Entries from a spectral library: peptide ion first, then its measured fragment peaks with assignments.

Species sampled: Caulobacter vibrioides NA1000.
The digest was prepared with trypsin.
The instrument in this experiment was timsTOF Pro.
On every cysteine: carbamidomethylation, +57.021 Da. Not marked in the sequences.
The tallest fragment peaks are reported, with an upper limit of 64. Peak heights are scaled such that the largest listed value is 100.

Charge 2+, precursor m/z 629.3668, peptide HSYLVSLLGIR
214.080=3
215.140=4
223.109=7
225.095=9 b2
227.178=4
235.120=3
268.127=3
340.142=5
345.225=3 y3
358.208=3
370.150=6 b3-H2O
376.712=3
383.151=4
385.240=3
388.165=4 b3
392.162=5
397.227=3
405.163=3
410.141=4
424.263=3
429.239=3
442.261=6
445.252=3
473.246=3
474.258=4
477.770=3
490.298=3
491.326=4
501.244=4 b4
503.248=3
508.273=3
530.295=4
537.753=5
563.811=4
585.226=3
586.334=7
600.316=3 b5
601.321=6
620.369=27 prec-H2O++
658.429=20 y6
661.322=6
663.422=3
687.351=6 b6
740.876=3
741.406=3
744.397=3
757.492=21 y7
774.405=4
817.521=3
830.451=6
870.578=21 y8
870.608=4
871.463=3
873.465=3
1025.537=4
1032.536=5
1033.645=36 y9
1037.655=3
1120.679=14 y10
1121.684=19 y10 iso1
1130.680=6
1145.630=3
1156.623=3
1257.735=100 prec
Match confidence: very strong, 99%

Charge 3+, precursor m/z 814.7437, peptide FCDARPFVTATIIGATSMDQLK
281.114=4
291.082=7
341.214=4
371.229=3 y3-NH3
391.163=4 internal ATSM
413.248=3
433.702=3
462.167=4 internal SMDQ
465.217=5
475.219=3
488.185=3
503.278=5 y4
517.276=4
531.740=3
538.756=3 b9-H2O++
539.250=4 b9-NH3++
543.336=4
545.206=5
545.286=3
547.758=30 b9++
561.272=4
573.199=5
574.263=16 b10-H2O++
583.273=7 b10++
583.775=12
589.276=4
599.311=8
601.356=3
612.283=3
615.787=5
634.316=5 y5
650.270=11 b5
676.345=3
690.348=4 b12++
721.348=9
721.357=16 y6
788.339=4
796.397=3
805.365=3 y7-NH3
816.439=9
822.387=9
822.407=15 y7
893.438=23 y8
932.456=4 y9-H2O
941.488=4
950.460=55 y9
952.463=26
962.449=3
993.459=7 b8
993.473=15
994.457=8 b8 iso1
1045.534=6 y10-H2O
1063.541=15 y10
1064.546=16 y10 iso1
1068.564=4
1076.499=3 b9-H2O
1101.525=5
1165.534=3 b10
1166.557=3
1176.621=5 y11
1248.581=100 b11-H2O
1251.565=3
1266.595=53 b11
1361.666=20 b12-H2O
Match confidence: very strong, 99%

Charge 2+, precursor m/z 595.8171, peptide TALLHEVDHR
243.131=3
286.175=6 b3
312.177=37 y2
332.229=2
341.218=5
342.211=3
364.232=1 internal LLH
365.171=2
399.258=2 b4
427.204=2 y3
445.314=5
453.230=4 y7++
453.238=4
465.273=2
481.202=8 internal HEVD
485.225=1
508.322=8 a5
526.274=4 y4
529.285=2
536.320=7 b5
538.790=2
540.298=7
545.295=5 y9++
556.343=2
558.292=2
565.816=1
574.355=4
586.818=8 prec-H2O++
587.307=5 prec-NH3++
618.264=2
637.364=1 a6
655.316=17 y5
665.361=5 b6
675.430=3
708.367=2
726.408=2
726.431=2
739.372=2
774.342=1
774.365=2 y6-H2O
778.416=1
781.428=2
788.472=5
792.374=42 y6
816.438=1
846.430=2
852.449=2
854.484=1
879.457=18 b8
890.516=2
905.457=12 y7
905.468=8
945.536=2
946.540=22
982.529=3
993.522=1
1017.529=4
1018.544=11 y8
1075.579=8
1075.588=5
1174.637=1
1189.665=14
1190.627=100 prec
1192.661=12
Match confidence: very strong, 99%